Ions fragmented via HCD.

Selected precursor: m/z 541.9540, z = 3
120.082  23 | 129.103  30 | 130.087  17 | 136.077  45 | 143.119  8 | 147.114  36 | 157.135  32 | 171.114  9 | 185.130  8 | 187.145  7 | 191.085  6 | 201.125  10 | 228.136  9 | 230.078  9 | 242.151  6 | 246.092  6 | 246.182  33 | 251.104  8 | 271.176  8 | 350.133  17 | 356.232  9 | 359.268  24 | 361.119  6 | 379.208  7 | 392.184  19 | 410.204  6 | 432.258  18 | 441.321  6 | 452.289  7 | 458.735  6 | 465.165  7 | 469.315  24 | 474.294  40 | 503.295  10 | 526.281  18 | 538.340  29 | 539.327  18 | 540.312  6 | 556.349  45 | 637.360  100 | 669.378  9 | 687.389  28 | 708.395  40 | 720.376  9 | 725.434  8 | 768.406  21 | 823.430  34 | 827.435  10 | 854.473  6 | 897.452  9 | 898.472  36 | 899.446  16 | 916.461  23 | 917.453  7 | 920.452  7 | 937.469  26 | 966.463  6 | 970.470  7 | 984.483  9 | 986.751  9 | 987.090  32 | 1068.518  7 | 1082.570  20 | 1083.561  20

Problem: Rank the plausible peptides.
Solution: KLNLSMNDAYDIVK
Certainty: firm

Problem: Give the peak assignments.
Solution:
147.11,y1
246.18,y2
359.27,y3
474.29,y4
637.36,y5
708.40,y6
823.43,y7
937.47,y8
1068.52,y9
356.23,b3
469.32,b4
556.35,b5
687.39,b6
916.46,b8
458.74,b8^2
129.10,y1-18
130.09,y1-17
452.29,b4-17
538.34,b5-18
539.33,b5-17
669.38,b6-18
970.47,b9-17
441.32,a4
201.13,internal-LS
228.14,internal-LN
230.08,internal-ND
246.09,internal-MN
361.12,internal-MND
392.18,internal-YDI
465.17,internal-DAYD
136.08,Y immonium

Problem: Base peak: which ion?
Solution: Assignment for m/z 637.360: y5, i.e. the last 5 residues (YDIVK), charge 1+.

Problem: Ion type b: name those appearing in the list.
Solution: b3, b4, b5, b6 and b8.